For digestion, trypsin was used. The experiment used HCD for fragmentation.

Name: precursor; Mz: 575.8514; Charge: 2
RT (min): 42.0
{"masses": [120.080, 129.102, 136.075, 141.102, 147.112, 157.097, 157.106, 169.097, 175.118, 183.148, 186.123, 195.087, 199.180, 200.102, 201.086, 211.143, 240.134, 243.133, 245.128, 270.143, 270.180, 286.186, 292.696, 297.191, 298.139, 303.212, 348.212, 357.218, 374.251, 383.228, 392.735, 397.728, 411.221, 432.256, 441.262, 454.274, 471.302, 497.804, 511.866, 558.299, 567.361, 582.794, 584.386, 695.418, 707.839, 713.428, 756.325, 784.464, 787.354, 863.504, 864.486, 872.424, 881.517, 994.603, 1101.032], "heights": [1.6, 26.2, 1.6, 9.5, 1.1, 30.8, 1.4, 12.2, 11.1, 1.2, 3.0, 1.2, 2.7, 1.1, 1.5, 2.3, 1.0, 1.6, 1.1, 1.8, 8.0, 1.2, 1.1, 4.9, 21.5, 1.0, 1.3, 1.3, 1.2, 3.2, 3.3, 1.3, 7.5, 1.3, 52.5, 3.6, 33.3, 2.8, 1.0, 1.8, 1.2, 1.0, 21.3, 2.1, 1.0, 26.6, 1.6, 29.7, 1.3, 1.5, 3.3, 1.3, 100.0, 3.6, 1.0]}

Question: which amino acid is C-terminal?
R = arginine.

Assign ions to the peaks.
a1 (129.10), int(PA-28) (141.10), b1 (157.10), y1-18 (157.11), int(PA) (169.10), y1 (175.12), int(LP-28) (183.15), int(AE) (201.09), int(LP) (211.14), int(EL) (243.13), b2 (270.18), y2-17 (286.19), y5^2+ (292.70), int(PAK) (297.19), int(PAE) (298.14), y2 (303.21), y6-18^2+ (348.21), y6^2+ (357.22), y3 (374.25), y7^2+ (392.74), int(LPAE) (411.22), y8-18^2+ (432.26), y8^2+ (441.26), y4-17 (454.27), y4 (471.30), y9^2+ (497.80), y5-17 (567.36), y5 (584.39), y6-18 (695.42), y6 (713.43), y7 (784.46), y8-18 (863.50), y8-17 (864.49), y8 (881.52), y9 (994.60)

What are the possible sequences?
(carb)-LLPAELPAKR (secure)

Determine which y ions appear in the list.
y1, y2, y3, y4, y5, y6, y7, y8 and y9.

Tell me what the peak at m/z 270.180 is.
The peak at m/z 270.180 comes from b2, that is, the first 2 residues (LL), charge 1+.